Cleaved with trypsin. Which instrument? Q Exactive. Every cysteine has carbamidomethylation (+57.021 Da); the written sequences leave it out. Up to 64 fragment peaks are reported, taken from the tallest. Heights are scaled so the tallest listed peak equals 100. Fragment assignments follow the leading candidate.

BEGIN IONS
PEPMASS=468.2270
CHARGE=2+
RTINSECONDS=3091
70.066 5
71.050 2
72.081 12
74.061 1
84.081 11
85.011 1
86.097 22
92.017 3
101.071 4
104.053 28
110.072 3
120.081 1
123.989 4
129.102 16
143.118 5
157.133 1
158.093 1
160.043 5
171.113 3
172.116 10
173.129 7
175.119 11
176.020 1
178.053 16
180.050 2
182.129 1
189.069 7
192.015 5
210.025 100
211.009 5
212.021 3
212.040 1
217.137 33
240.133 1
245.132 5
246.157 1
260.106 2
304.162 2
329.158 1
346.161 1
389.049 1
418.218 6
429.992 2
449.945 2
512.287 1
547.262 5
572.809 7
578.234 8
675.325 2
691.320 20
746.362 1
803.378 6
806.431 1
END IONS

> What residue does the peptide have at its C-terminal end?
R, arginine.

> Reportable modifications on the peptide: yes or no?
No reportable modification.

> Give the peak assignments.
y1 +R 175.119, y2 +E 304.162, y4 +CN 578.234, y5 +L 691.320, y5(2+) 346.161, b2 +MI 245.132, y1-NH3 158.093, a2 217.137, immonium L/I 86.097, immonium M 104.053

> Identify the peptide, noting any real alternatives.
MILCNER
Confidence: good, 95%
Close rivals: none